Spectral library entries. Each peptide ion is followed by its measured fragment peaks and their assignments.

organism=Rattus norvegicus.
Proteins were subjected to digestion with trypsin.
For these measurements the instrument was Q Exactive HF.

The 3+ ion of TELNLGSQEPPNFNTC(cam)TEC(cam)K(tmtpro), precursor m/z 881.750
120.081	0.08 F immonium
200.139	0.05 int(LN-CO)
203.103	0.11 a_2+
212.103	0.08 int(PN)
216.098	0.05 int(SQ)
228.134	0.10 int(LN)
230.170	0.05
231.098	0.25 b_2+
305.215	0.04 whole tag
309.156	0.11 int(PPN)
344.182	0.07 b_3+
428.230	0.06
451.320	0.28 y_1+
456.224	0.08 int(PPNF)
458.225	0.12 b_4+
567.257	0.04
570.267	0.12 int(PPNFN)
571.309	0.10 b_5+
611.351	0.53 y_2+
627.327	0.05
671.314	0.09 int(PPNFNT)
722.382	0.06 y_3-H2O+
740.394	0.29 y_3+
841.441	0.34 y_4+
892.453	0.05
937.426	0.05
955.440	0.07 b_9-NH3+
972.465	0.07 b_9+
1001.472	0.24 y_5+
1061.436	0.05
1102.520	0.16 y_6+
1199.540	0.04 y_7-NH3+
1216.562	0.10 y_7+
1515.657	0.21
1557.705	0.07 y_10-NH3+
1574.726	0.11 y_10+
1636.741	0.06
1652.767	0.09
1654.758	0.32 y_11-NH3+
1671.779	1.00 y_11+
Chance of being right: 99%

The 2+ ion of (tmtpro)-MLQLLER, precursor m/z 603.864
112.087	0.01 R-NH3 immonium
116.071	0.02
158.092	0.02 y_1-NH3+
175.119	0.18 y_1+
230.170	0.02
233.180	0.01
242.150	0.02
269.124	0.02
287.135	0.02 y_2-NH3+
304.161	0.01 y_2+
305.214	0.03 whole tag
355.234	0.02
400.219	0.02 y_3-NH3+
408.260	0.01 a_1+
417.246	0.01 y_3+
436.255	0.05 b_1+
451.319	0.02
468.278	0.03
530.330	0.01 y_4+
549.339	0.06 b_2+
581.362	0.04
658.387	0.02 y_5+
677.397	0.15 b_3+
685.432	0.02
694.447	0.02
771.472	0.04 y_6+
790.481	0.11 b_4+
902.513	0.01
903.566	0.03 b_5+
959.532	0.01
974.547	0.03
977.557	0.04
1028.557	0.08
1031.567	0.02
1032.588	0.02
1033.573	0.08
1045.581	0.91
1051.600	1.00
1074.580	0.17
1206.719	0.68 parent+
Chance of being right: 99%

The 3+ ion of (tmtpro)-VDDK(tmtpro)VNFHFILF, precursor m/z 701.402
110.071	0.52 H immonium
120.081	0.21 F immonium
233.165	0.02
257.140	0.04 int(FH-CO)
285.135	0.03 int(FH)
489.257	0.03
506.957	0.04
519.310	0.02 b_2+
604.284	0.03
634.337	0.03 b_3+
751.352	0.05
822.389	0.05
893.426	0.07
1066.639	0.24 b_4+
1123.629	0.04
1165.707	0.20 b_5+
1228.759	0.02
1242.703	0.03
1251.757	0.02 a_6+
1256.755	0.02
1270.698	0.06
1279.750	0.62 b_6+
1371.782	0.04
1379.762	0.05
1398.824	0.26 a_7+
1407.753	0.08
1426.819	1.00 b_7+
1480.848	0.03
1508.840	0.11
1526.829	0.06
1535.883	0.22 a_8+
1554.824	0.08
1563.878	0.30 b_8+
1579.913	0.03
1607.908	0.08
1667.909	0.03
1682.951	0.09 a_9+
1706.975	0.14
1710.946	0.11 b_9+
1934.077	0.05
Chance of being right: 99%